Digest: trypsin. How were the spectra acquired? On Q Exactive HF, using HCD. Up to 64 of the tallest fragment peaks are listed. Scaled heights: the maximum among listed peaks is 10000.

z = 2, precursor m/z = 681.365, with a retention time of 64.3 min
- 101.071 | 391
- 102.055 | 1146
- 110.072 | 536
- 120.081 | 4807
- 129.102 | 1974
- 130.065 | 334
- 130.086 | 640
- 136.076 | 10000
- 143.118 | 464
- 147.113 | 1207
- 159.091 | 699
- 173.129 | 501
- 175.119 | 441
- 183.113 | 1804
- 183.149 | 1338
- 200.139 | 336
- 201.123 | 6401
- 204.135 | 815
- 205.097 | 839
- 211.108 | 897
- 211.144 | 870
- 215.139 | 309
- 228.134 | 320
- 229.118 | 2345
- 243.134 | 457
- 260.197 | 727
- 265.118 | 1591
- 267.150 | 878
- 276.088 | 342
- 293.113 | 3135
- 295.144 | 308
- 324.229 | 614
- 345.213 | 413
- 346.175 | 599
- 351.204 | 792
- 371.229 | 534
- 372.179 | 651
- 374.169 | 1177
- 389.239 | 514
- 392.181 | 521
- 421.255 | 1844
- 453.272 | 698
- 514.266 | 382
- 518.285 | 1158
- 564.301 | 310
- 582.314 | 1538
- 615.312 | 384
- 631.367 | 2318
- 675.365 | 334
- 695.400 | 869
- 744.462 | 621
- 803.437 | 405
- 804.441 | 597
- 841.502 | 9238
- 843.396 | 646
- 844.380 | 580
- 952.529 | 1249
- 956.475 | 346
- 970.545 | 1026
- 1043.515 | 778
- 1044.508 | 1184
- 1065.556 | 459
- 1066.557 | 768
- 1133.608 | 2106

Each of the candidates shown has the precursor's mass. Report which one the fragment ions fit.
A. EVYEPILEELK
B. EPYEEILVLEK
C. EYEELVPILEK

Answer: A
Compare the matched b and y ions: 11 for A, 2 for B and 3 for C.

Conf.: near certain, 99%
Identified fragments: Y immonium 136.076, y7 841.502, a2 201.123, internal-YE 293.113, b2 229.118, y5 631.367, y9 1133.608, y1-H2O 129.102, y7 2+ 421.255, internal-YE-CO 265.118, internal-PILEE 582.314, internal-PI-CO 183.149, y8-H2O 952.529, y1 147.113, b3-H2O 374.169, y4 518.285, a1 102.055, y8 970.545, b2-H2O 211.108, internal-PI 211.144, internal-PILEEL 695.400, y2 260.197, internal-EPIL 453.272, internal-LEE 372.179, y1-NH3 130.086, internal-PIL 324.229, y3-H2O 371.229, b3 392.181, y3 389.239, internal-LE 243.134, internal-LE-CO 215.139